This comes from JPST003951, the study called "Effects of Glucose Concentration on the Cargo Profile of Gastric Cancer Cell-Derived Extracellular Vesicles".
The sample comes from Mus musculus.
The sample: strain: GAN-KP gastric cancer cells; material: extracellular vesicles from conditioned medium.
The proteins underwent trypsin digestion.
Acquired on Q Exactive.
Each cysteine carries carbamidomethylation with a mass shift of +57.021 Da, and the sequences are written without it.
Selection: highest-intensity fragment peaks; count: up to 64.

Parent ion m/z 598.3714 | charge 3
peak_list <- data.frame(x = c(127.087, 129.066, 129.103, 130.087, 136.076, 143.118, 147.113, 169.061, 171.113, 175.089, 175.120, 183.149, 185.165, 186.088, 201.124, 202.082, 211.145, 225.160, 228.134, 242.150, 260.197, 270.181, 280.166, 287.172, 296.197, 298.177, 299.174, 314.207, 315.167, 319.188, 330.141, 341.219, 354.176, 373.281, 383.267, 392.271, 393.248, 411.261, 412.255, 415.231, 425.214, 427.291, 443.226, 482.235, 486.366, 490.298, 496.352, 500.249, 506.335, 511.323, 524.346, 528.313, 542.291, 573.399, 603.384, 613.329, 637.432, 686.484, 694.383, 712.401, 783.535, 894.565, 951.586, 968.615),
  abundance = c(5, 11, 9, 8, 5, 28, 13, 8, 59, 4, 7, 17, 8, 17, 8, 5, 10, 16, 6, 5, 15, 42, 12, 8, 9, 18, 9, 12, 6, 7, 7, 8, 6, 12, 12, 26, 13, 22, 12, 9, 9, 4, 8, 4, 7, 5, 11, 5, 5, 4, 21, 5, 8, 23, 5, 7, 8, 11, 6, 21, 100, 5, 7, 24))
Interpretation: VAVLGASGGIGQPLSLLLK [99%]
Mods: none
Intensity explained: 77%
Backbone bonds with an ion: 13 of 18
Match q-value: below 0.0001
Protein match: Malate dehydrogenase, mitochondrial (Mdh2, P08249)
Protein's organism: Mus musculus
Order taken from the database: V1-A2, G5-A6, S7-G9, G11-Q12
Identified fragments: internal GA (129.066); y1-H2O (129.103); y1-NH3 (130.087); a2 (143.118); y1 (147.113); b2 (171.113); internal PL-CO (183.149); internal GQ (186.088); internal LS (201.124); internal SGG (202.082); internal PL (211.145); internal GGI (228.134); internal LGA (242.150); y2 (260.197); b3 (270.181); internal PLS-H2O (280.166); internal LSL-H2O (296.197); internal PLS (298.177); internal IGQ (299.174); internal LSL (314.207); internal SGGI (315.167); internal AVLG (341.219); y3 (373.281); b4 (383.267); y7^2 (392.271); internal PLSL (411.261); internal LSLL (427.291); y4 (486.366); b6 (511.323); internal PLSLL (524.346); y5 (573.399); internal PLSLLL (637.432); y6 (686.484); b9-H2O (694.383); b9 (712.401); y7 (783.535); y8-NH3 (894.565); y9-NH3 (951.586); y9 (968.615)